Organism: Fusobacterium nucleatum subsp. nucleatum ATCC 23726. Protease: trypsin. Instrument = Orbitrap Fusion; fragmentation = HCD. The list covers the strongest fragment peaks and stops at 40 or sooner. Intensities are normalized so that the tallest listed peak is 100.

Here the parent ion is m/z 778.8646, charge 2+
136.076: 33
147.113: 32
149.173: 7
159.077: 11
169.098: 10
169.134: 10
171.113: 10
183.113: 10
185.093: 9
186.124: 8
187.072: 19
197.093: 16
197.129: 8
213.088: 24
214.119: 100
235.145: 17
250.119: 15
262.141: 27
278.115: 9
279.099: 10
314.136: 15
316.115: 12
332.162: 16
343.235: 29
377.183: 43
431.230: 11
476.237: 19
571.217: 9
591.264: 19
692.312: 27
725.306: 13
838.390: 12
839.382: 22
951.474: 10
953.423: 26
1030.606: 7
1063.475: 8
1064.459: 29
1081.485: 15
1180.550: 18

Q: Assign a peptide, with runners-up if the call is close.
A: VNYVQNFTDVDDK
Chance of being right: 0.99

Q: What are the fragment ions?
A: 136.076 (imm. Y), 147.113 (y1), 186.124 (a2), 197.093 (b2-NH3), 214.119 (b2), 250.119 (NY-CO internal), 262.141 (y2), 278.115 (NY internal), 377.183 (b3), 476.237 (y4), 591.264 (y5), 692.312 (y6), 839.382 (y7), 953.423 (y8)

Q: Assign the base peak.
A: The ion b2 accounts for m/z 214.119: the first 2 residues (VN), charge 1+.